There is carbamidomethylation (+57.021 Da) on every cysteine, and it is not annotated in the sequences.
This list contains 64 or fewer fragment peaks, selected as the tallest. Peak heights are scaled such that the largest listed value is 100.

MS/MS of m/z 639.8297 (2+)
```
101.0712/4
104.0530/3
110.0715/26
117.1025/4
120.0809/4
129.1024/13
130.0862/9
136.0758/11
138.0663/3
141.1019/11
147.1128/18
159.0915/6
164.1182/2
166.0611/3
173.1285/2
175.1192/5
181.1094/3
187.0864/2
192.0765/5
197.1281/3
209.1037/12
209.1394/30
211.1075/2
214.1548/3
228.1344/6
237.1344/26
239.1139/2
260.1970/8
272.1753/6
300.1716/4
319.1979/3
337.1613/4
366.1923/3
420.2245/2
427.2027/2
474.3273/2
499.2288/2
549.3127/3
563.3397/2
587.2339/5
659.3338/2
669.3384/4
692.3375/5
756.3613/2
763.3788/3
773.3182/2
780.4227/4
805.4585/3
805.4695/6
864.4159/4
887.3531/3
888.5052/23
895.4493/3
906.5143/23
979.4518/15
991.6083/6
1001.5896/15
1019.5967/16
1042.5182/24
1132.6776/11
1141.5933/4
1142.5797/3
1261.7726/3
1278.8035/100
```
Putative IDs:
  HVFDGLYQTAK (confidence 99%)
Molecular formula: C59H87N15O17; Monoisotopic mass: 1277.6404 Da; Precursor mass error: +3.4 ppm; Cleavages seen: 7 of 10; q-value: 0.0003; Protein match: Mitochondrial dicarboxylate carrier (NEMVEDRAFT_v1g189804, A7SH35); Residues: 155-165; Taxon: Nematostella vectensis; Stretches of unproven order: G5-L6, Y7-Q8, T9-A10
Assigned peaks:
```
101.0712/4 <immonium Q>
104.0530/3 <n/a>
110.0715/26 <immonium H>
117.1025/4 <n/a>
120.0809/4 <immonium F>
129.1024/13 <y1-18>
130.0862/9 <y1-17>
136.0758/11 <immonium Y>
138.0663/3 <n/a>
141.1019/11 <n/a>
147.1128/18 <y1>
159.0915/6 <n/a>
164.1182/2 <n/a>
166.0611/3 <n/a>
173.1285/2 <n/a>
175.1192/5 <n/a>
181.1094/3 <n/a>
187.0864/2 <n/a>
192.0765/5 <n/a>
197.1281/3 <n/a>
209.1037/12 <n/a>
209.1394/30 <a2>
211.1075/2 <n/a>
214.1548/3 <n/a>
228.1344/6 <n/a>
237.1344/26 <b2>
239.1139/2 <n/a>
260.1970/8 <n/a>
272.1753/6 <n/a>
300.1716/4 <n/a>
319.1979/3 <y3>
337.1613/4 <n/a>
366.1923/3 <b3-18>
420.2245/2 <n/a>
427.2027/2 <n/a>
474.3273/2 <n/a>
499.2288/2 <b4>
549.3127/3 <n/a>
563.3397/2 <n/a>
587.2339/5 <n/a>
659.3338/2 <n/a>
669.3384/4 <b6>
692.3375/5 <n/a>
756.3613/2 <n/a>
763.3788/3 <n/a>
773.3182/2 <n/a>
780.4227/4 <y7>
805.4585/3 <n/a>
805.4695/6 <n/a>
864.4159/4 <n/a>
887.3531/3 <n/a>
888.5052/23 <n/a>
895.4493/3 <y8>
906.5143/23 <n/a>
979.4518/15 <n/a>
991.6083/6 <n/a>
1001.5896/15 <n/a>
1019.5967/16 <n/a>
1042.5182/24 <y9>
1132.6776/11 <n/a>
1141.5933/4 <y10>
1142.5797/3 <n/a>
1261.7726/3 <n/a>
1278.8035/100 <n/a>
```

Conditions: The sample was obtained from Nematostella vectensis. The peptides come from proteins digested with trypsin. Data acquired on Q Exactive. Multiply charged fragments may be listed at their singly charged m/z, since the data were charge-deconvoluted.